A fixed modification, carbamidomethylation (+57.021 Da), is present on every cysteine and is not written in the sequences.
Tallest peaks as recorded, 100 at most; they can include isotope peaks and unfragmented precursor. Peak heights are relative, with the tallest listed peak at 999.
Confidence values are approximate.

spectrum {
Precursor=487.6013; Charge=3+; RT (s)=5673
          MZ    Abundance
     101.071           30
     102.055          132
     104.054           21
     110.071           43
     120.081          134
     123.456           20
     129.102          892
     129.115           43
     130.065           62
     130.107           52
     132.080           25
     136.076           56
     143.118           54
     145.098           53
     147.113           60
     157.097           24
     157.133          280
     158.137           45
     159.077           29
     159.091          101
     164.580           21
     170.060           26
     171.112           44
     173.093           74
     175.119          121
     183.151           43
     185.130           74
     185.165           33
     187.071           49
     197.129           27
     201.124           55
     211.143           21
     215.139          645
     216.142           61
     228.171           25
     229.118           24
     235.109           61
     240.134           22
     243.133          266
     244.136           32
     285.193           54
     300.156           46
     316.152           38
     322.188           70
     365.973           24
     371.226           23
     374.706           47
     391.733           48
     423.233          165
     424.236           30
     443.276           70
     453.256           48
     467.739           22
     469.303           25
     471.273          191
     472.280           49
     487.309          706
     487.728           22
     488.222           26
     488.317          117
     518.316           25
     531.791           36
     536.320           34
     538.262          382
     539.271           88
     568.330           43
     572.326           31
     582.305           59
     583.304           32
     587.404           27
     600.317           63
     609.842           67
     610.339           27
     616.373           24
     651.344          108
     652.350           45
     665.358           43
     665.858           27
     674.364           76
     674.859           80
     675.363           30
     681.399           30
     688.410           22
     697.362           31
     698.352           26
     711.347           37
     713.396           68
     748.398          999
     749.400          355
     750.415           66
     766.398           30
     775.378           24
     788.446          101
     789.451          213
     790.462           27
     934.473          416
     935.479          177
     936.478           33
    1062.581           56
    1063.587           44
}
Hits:
- LEGVKWPIDTFR: 99%
Mods: none | Calculated mass: 1459.7823 Da | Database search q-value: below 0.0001 | Order not shown by the fragments: none
Ion assignments: 102.055 is imm(E), 120.081 is imm(F), 129.102 is int. GV-28, 129.115 is imm(R), 130.107 is int. GV-28 M+1, 157.097 is int. GV, 159.077 is int. EG-28, 159.091 is imm(W), 175.119 is y1, 183.151 is int. PI-28, 187.071 is int. EG, 201.124 is int. ID-28, 211.143 is int. PI, 215.139 is a2, 216.142 is a2 M+1, 228.171 is int. VK, 229.118 is int. ID, 243.133 is b2, 244.136 is b2 M+1, 285.193 is int. GVK, 300.156 is b3, 322.188 is y2, 374.706 is y6^2, 423.233 is y3, 424.236 is y3 M+1, 467.739 is y7^2, 471.273 is int. GVKW, 472.280 is int. GVKW M+1, 531.791 is y8^2, 538.262 is y4, 572.326 is y9-18^2, 609.842 is y10^2, 610.339 is y10^2 M+1, 651.344 is y5, 652.350 is y5 M+1, 665.358 is y11-18^2, 665.858 is y11-18^2 M+1, 674.364 is y11^2, 674.859 is y11^2 M+1, 675.363 is y11^2 M+2, 713.396 is b6, 748.398 is y6, 749.400 is y6 M+1, 934.473 is y7, 935.479 is y7 M+1, 936.478 is y7 M+2, 1062.581 is y8, 1063.587 is y8 M+1

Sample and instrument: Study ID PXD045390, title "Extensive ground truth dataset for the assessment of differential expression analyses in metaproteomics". Digest: trypsin. Fragmentation was carried out by HCD, with Orbitrap Exploris 480 as the instrument.